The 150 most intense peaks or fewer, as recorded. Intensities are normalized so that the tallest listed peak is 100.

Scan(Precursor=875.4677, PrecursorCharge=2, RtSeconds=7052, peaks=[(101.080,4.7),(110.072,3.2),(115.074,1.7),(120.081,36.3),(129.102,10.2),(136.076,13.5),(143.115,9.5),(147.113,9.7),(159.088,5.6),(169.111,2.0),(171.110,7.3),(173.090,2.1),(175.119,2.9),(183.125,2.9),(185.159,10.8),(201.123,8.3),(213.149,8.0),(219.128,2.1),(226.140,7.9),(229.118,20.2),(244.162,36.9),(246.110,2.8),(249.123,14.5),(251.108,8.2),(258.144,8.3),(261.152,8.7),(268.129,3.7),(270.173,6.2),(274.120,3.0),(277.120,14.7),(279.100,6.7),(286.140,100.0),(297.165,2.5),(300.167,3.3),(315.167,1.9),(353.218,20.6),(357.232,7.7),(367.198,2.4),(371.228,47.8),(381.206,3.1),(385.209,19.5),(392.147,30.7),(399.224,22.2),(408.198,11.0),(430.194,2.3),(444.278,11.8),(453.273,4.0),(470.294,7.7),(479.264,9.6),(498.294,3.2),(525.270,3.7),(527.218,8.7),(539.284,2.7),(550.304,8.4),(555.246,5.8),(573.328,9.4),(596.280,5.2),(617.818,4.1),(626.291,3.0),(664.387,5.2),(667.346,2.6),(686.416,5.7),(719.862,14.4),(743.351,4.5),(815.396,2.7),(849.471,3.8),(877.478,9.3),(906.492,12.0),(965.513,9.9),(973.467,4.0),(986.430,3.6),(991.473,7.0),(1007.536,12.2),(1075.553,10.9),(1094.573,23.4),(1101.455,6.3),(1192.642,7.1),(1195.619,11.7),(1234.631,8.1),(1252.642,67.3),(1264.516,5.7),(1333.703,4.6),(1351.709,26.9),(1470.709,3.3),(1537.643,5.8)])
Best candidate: LDGLVGTSTGYIESLPK 99%
PTMs: none
Elemental formula: C78H128N18O27
Theoretical neutral mass: 1748.9196 Da
Share of listed intensity explained: 55%
Bond coverage: 13 of 16
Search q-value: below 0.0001
Source protein: Nucleosome assembly protein 1 like 1 (NAP1L1, E1BZS2)
Position in protein: 57-73
Protein's organism: Gallus gallus
Residues the ladder does not order: L1-D2, Y11-I12, S14-L15
Identified fragments:
mz,ion
147.11,y1 +K
244.16,y2 +P
444.28,y4 +SL
573.33,y5 +E
849.47,y7 +YI
906.49,y8 +G
1007.54,y9 +T
1094.57,y10 +S
1195.62,y11 +T
1252.64,y12 +G
1351.71,y13 +V
229.12,b2 +LD
286.14,b3 +G
399.22,b4 +L
498.29,b5 +V
129.10,y1-H2O
1234.63,y12-H2O
617.82,y12-H2O++
1333.70,y13-H2O
268.13,b3-H2O
201.12,a2
258.14,a3
371.23,a4
470.29,a5
246.11,int(GTS)
385.21,int(DGLV)
136.08,Imm-Y
Apparently also in the isolation window: LVSWYDNEFGYSNR, charge 2, m/z 875.40; its peaks: y1 175.12, y5 596.28, y6 743.35, y8 986.43, y9 1101.46, y10 1264.52, y12 1537.64

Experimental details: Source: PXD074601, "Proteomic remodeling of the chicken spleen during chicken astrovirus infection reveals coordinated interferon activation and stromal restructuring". The sample analysed here came from Gallus gallus. Sample conditions: strain: specific-pathogen-free White Leghorn; material: spleen; time: 4 days post-infection. The protease used was trypsin. Analysis was carried out on Q Exactive.